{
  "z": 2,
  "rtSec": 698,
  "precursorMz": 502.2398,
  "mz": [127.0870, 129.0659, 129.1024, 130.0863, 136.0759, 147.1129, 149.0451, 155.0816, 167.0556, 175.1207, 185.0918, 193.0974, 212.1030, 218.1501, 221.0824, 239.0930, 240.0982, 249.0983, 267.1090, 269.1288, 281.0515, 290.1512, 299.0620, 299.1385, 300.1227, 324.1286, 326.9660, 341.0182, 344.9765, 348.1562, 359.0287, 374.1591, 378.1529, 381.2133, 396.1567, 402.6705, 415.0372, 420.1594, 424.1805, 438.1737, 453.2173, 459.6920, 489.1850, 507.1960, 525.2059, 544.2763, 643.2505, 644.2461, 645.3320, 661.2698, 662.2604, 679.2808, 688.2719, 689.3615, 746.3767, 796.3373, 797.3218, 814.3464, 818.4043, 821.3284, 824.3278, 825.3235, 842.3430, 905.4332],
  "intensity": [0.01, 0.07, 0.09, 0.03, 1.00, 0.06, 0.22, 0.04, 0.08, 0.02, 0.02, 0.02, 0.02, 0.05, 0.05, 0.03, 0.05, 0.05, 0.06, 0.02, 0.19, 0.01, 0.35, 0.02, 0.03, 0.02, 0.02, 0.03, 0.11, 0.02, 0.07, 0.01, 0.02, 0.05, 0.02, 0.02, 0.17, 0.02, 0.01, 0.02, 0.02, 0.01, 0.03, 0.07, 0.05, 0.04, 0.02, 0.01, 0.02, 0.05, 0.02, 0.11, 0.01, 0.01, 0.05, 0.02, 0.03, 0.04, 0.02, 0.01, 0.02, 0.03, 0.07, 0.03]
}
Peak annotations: 147.11 is y1 +K, 218.15 is y2 +A, 381.21 is y3 +Y, 544.28 is y4 +Y, 746.38 is y6 +TT, 129.10 is y1-H2O, 130.09 is y1-NH3, 240.10 is b2-H2O, 136.08 is immonium Y
Leading candidate: EQTTYYAK - 99%
Theoretical neutral mass: 1002.4658 Da
Precursor mass error: -0.8 ppm
Cleavages seen: 5 of 7
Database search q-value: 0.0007
Neutral mass: 1002.465 Da
Order not fixed by the main ion series: E1-Q2

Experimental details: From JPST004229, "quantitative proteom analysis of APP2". The sample comes from Arabidopsis thaliana. The proteins underwent trypsin digestion. These are HCD spectra acquired on Orbitrap Exploris 480.